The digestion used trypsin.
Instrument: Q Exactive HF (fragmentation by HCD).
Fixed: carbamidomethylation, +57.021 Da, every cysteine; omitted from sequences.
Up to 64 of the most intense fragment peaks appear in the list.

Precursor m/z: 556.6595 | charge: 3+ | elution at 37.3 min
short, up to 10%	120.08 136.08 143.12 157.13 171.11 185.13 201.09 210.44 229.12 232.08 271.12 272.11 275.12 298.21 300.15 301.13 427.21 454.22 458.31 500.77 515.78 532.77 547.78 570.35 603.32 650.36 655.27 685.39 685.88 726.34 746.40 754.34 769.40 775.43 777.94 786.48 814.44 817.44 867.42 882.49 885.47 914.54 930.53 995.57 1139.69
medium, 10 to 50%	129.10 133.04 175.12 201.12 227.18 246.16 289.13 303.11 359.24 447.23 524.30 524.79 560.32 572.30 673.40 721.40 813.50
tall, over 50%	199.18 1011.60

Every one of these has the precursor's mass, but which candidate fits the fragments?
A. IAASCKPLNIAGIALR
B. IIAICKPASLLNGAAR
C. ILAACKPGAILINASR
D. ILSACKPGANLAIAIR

The peptide is ILAACKPGAILINASR (C). Matched b and y ion counts: 4 for A, 7 for B, 17 for C and 5 for D.

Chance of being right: 0.99
Fragment matches: 175.12 [y1]; 447.23 [y4]; 560.32 [y5]; 673.40 [y6]; 786.48 [y7]; 914.54 [y9]; 1011.60 [y10]; 1139.69 [y11]; 570.35 [y11(2+)]; 650.36 [y12(2+)]; 685.88 [y13(2+)]; 721.40 [y14(2+)]; 777.94 [y15(2+)]; 227.18 [b2]; 298.21 [b3]; 882.49 [b9]; 995.57 [b10]; 199.18 [a2]; 157.13 [int(LA-CO)]; 185.13 [int(LA)]; 232.08 [int(AC)]; 289.13 [int(CK)]; 303.11 [int(AAC)]; 133.04 [immonium C(cam)]